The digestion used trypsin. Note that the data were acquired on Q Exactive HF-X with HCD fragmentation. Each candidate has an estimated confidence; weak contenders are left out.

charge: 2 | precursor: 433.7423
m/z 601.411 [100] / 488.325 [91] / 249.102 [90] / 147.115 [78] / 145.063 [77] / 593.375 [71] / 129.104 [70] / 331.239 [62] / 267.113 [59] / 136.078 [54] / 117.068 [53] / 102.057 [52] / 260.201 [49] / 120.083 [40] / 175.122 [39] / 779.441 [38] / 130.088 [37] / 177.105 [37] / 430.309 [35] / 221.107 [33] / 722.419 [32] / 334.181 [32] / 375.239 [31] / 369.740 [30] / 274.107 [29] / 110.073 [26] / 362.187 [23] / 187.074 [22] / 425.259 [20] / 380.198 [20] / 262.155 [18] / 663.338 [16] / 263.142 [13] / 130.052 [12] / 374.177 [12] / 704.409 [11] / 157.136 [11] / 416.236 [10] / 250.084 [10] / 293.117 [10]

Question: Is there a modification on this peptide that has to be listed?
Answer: Negative.

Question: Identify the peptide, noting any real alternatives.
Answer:
1. SGEYVALK | 99%

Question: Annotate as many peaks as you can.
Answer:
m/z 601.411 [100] ? / 488.325 [91] ? / 249.102 [90] ? / 147.115 [78] y1 / 145.063 [77] b2 / 593.375 [71] y5 / 129.104 [70] y1-H2O / 331.239 [62] y3 / 267.113 [59] ? / 136.078 [54] imm(Y) / 117.068 [53] a2 / 102.057 [52] imm(E) / 260.201 [49] y2 / 120.083 [40] ? / 175.122 [39] ? / 779.441 [38] y7 / 130.088 [37] y1-NH3 / 177.105 [37] ? / 430.309 [35] y4 / 221.107 [33] ? / 722.419 [32] y6 / 334.181 [32] int(YVA) / 375.239 [31] ? / 369.740 [30] ? / 274.107 [29] b3 / 110.073 [26] ? / 362.187 [23] ? / 187.074 [22] int(GE) / 425.259 [20] ? / 380.198 [20] ? / 262.155 [18] ? / 663.338 [16] ? / 263.142 [13] int(YV) / 130.052 [12] ? / 374.177 [12] ? / 704.409 [11] y6-H2O / 157.136 [11] ? / 416.236 [10] ? / 250.084 [10] ? / 293.117 [10] int(EY)
Probably mixed in: EHILLSR [z=2] - 175.122 y1, 262.155 y2, 267.113 b2, 375.239 y3, 380.198 b3, 488.325 y4, 601.411 y5